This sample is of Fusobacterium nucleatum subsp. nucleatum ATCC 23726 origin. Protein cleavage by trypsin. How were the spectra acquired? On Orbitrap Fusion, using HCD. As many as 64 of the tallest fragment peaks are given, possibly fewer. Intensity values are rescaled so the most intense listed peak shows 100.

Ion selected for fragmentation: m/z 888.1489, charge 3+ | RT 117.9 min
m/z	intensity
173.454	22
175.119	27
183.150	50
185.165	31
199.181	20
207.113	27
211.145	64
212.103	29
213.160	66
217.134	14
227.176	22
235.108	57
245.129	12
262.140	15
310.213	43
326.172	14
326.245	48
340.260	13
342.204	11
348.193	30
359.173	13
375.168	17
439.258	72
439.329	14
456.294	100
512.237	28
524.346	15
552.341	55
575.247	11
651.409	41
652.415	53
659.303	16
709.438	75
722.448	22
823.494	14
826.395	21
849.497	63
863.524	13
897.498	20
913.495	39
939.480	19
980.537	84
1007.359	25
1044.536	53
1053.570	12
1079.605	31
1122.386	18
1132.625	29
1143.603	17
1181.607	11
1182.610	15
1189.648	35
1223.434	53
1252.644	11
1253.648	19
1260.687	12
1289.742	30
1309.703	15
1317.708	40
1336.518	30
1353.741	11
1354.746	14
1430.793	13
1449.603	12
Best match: PLVEIVATGTGGVDPLVMGM[+15.9949]GPVPAIR
Match confidence: 85%
Alternative assignments: PLVEIVATGTGGVDPLVM[+15.9949]GMGPVPAIR, probability 15%
PTMs: oxidation on M20
Chemical formula: C118H200N30O35S2
Bonds covered: 15 of 26
Source protein: Acetyl-CoA C-acetyltransferase (atoB, D5RE94)
Location: 272-298
Order not shown by the fragments: P1-L2, G9-D14, P15-L16, G19-M20, P22-V23, P24-I26
Matched peaks for the leading candidate:
175.119  y1
456.294  y4
652.415  y6
709.438  y7
913.495  y9
1044.536  y10
1143.603  y11
1353.741  y13
211.145  b2
310.213  b3
439.258  b4
552.341  b5
651.409  b6
722.448  b7
823.494  b8
1309.703  b14
849.497  y9-CH4SO
980.537  y10-CH4SO
1079.605  y11-CH4SO
1289.742  y13-CH4SO
183.150  a2
524.346  a5
326.172  int. DPL
342.204  int. LVE
1354.746  y13 isotope